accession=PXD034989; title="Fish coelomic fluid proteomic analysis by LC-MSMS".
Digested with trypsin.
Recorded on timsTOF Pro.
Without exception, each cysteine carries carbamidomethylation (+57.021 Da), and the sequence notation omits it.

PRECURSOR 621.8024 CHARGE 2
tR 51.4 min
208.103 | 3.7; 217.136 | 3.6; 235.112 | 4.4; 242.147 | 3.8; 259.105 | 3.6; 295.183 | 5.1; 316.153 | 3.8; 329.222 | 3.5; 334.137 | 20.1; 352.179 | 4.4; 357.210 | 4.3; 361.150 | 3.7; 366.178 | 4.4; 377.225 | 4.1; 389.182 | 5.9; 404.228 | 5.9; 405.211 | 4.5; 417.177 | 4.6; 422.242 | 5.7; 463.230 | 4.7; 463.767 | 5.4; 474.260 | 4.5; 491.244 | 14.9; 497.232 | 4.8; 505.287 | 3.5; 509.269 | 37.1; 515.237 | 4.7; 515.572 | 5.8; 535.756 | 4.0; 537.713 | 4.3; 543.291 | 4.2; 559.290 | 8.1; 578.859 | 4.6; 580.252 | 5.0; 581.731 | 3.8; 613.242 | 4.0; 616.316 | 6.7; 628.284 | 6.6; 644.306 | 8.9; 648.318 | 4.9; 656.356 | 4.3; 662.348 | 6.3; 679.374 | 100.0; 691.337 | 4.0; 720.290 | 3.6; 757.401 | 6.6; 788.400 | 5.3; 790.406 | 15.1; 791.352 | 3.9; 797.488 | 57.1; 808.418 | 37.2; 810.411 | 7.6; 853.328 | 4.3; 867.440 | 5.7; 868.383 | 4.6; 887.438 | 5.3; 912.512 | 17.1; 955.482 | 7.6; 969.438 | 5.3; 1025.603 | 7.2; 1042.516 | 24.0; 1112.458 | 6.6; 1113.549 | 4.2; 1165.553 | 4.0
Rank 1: EASFEGISQFK
ID confidence: 0.99
Modifications: none | Elemental formula: C56H83N13O19 | Precursor mass error: -2.1 ppm | Bond coverage: 7 of 10 | Observed mass: 1241.590 Da | Order not shown by the fragments: G6-I7, Q9-K11
Peaks accounted for:
208.103 | 3.7 (unknown); 217.136 | 3.6 (unknown); 235.112 | 4.4 (unknown); 242.147 | 3.8 (unknown); 259.105 | 3.6 (unknown); 295.183 | 5.1 (unknown); 316.153 | 3.8 (unknown); 329.222 | 3.5 (unknown); 334.137 | 20.1 (internal FEG); 352.179 | 4.4 (unknown); 357.210 | 4.3 (unknown); 361.150 | 3.7 (unknown); 366.178 | 4.4 (unknown); 377.225 | 4.1 (unknown); 389.182 | 5.9 (unknown); 404.228 | 5.9 (y3-18); 405.211 | 4.5 (y3-17); 417.177 | 4.6 (b4-18); 422.242 | 5.7 (y3); 463.230 | 4.7 (unknown); 463.767 | 5.4 (unknown); 474.260 | 4.5 (unknown); 491.244 | 14.9 (unknown); 497.232 | 4.8 (unknown); 505.287 | 3.5 (unknown); 509.269 | 37.1 (y4); 515.237 | 4.7 (unknown); 515.572 | 5.8 (unknown); 535.756 | 4.0 (unknown); 537.713 | 4.3 (unknown); 543.291 | 4.2 (unknown); 559.290 | 8.1 (unknown); 578.859 | 4.6 (unknown); 580.252 | 5.0 (unknown); 581.731 | 3.8 (unknown); 613.242 | 4.0 (unknown); 616.316 | 6.7 (unknown); 628.284 | 6.6 (unknown); 644.306 | 8.9 (unknown); 648.318 | 4.9 (unknown); 656.356 | 4.3 (unknown); 662.348 | 6.3 (y6-17); 679.374 | 100.0 (y6); 691.337 | 4.0 (unknown); 720.290 | 3.6 (unknown); 757.401 | 6.6 (unknown); 788.400 | 5.3 (unknown); 790.406 | 15.1 (y7-18); 791.352 | 3.9 (unknown); 797.488 | 57.1 (unknown); 808.418 | 37.2 (y7); 810.411 | 7.6 (unknown); 853.328 | 4.3 (unknown); 867.440 | 5.7 (unknown); 868.383 | 4.6 (unknown); 887.438 | 5.3 (unknown); 912.512 | 17.1 (unknown); 955.482 | 7.6 (y8); 969.438 | 5.3 (unknown); 1025.603 | 7.2 (unknown); 1042.516 | 24.0 (y9); 1112.458 | 6.6 (unknown); 1113.549 | 4.2 (y10); 1165.553 | 4.0 (unknown)